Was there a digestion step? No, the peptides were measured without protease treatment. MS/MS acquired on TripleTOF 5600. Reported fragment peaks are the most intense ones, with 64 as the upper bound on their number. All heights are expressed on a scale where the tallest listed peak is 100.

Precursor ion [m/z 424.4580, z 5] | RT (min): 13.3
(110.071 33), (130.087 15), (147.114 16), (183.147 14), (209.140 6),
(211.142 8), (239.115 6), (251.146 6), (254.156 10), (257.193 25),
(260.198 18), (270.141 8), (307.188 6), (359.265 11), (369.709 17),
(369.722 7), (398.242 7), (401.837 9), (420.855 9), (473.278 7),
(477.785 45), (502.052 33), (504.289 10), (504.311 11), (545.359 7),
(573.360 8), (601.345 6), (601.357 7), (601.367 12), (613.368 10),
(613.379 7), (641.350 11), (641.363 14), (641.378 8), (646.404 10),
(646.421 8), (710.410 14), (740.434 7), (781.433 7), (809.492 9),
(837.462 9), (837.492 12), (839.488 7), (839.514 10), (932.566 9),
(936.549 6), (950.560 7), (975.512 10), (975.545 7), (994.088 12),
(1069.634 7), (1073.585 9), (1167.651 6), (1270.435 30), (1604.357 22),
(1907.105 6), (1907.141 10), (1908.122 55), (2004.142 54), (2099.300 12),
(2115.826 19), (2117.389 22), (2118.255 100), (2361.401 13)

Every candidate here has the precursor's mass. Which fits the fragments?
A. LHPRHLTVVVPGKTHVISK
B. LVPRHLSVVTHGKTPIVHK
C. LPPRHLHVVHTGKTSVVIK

Choice C (LPPRHLHVVHTGKTSVVIK).

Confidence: firm
Fragment ions:
mz,ion
147.114,y1
260.198,y2
359.265,y3
545.359,y5
646.421,y6
932.566,y9
1069.634,y10
1908.122,y17
211.142,b2
601.357,b5
950.560,b8
130.087,y1-NH3
994.088,y18-H2O++
183.147,a2
573.360,a5
420.855,precursor-H2O^5
2118.255,precursor
641.363,int(PRHLH)
740.434,int(PRHLHV)
110.071,H immonium